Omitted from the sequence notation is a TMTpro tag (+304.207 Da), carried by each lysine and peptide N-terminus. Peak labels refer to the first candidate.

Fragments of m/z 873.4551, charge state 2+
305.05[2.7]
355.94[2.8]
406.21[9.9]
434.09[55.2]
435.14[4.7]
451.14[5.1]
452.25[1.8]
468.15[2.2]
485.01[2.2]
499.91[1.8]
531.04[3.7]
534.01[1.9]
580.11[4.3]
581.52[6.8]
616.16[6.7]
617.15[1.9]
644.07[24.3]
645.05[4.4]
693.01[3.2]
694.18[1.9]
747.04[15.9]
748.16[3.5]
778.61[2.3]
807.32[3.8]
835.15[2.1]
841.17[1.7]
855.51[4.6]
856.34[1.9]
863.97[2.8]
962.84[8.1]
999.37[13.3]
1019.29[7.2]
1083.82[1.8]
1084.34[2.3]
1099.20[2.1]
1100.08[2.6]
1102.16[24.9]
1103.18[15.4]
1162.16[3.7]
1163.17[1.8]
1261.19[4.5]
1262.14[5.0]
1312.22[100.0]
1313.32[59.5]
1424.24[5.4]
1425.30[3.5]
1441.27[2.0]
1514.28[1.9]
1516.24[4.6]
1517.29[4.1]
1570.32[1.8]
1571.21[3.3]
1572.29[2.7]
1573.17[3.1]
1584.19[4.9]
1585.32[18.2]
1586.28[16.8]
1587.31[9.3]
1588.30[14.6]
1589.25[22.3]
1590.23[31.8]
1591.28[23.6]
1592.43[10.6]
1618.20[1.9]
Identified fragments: y(3) +YFR (485.01), y(5) +YV (747.04), y(8) +PEE (1102.16), y(10) +PL (1312.22), b(1) +E (434.09), b(2) +P (531.04), b(3) +L (644.07), b(6) +PEE (999.37), b(7) +Y (1162.16), b(8) +V (1261.19), b(9) +Y (1424.24), y(8)-H2O (1084.34), a(1) (406.21), a(3) (616.16), b(1) M+1 (435.14), b(3) M+1 (645.05), y(5) M+1 (748.16), y(8) M+1 (1103.18), b(7) M+1 (1163.17), y(10) M+1 (1313.32), b(9) M+1 (1425.30)
Proposed peptides:
1) EPLPEEYVYFR [99%]
Modified residues: only the fixed ones; Elemental formula: C77[13C]7H121N15[15N]2O23; Theoretical neutral mass: 1744.8997 Da; Share of listed intensity explained: 58%; Backbone bonds with an ion: 7 of 10; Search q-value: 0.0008; Precursor neutral mass: 1744.896 Da

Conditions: Sampled organism(s): Bacillus phage SPO1. The peptides result from digestion with trypsin. MS/MS on Orbitrap Eclipse, fragmentation by CID. Fragment m/z values are accurate only to about 0.5.